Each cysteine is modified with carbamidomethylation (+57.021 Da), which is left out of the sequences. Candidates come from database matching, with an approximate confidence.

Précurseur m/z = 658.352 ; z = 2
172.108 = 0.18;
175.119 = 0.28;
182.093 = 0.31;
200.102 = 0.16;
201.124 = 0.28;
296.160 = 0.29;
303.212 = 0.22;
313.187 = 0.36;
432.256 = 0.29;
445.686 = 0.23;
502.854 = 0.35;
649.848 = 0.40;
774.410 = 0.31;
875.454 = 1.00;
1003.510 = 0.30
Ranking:
1. QAIQTNLDEKR (almost certain)
Molecular formula: C54H94N18O20
Theoretical neutral mass: 1314.6892 Da
Share of listed intensity explained: 83%
Measured neutral mass: 1314.689 Da
Order not fixed by the main ion series: Q1-A2, N6-D8
Peak assignments: a2 (172.108), y1 (175.119), b2-H2O (182.093), b2 (200.102), b3-NH3 (296.160), y2 (303.212), b3 (313.187), y3 (432.256), precursor-NH3^2+ (649.848), y6 (774.410), y7 (875.454), y8 (1003.510)

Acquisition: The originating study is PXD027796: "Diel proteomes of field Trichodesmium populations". Experimental condition: organism: Trichodesmium; material: colonies of mixed morphology; setting: open ocean surface, subtropical Atlantic; extract: SDS protein extract, tryptic digest. Digestion enzyme: trypsin. MS used: Q Exactive HF.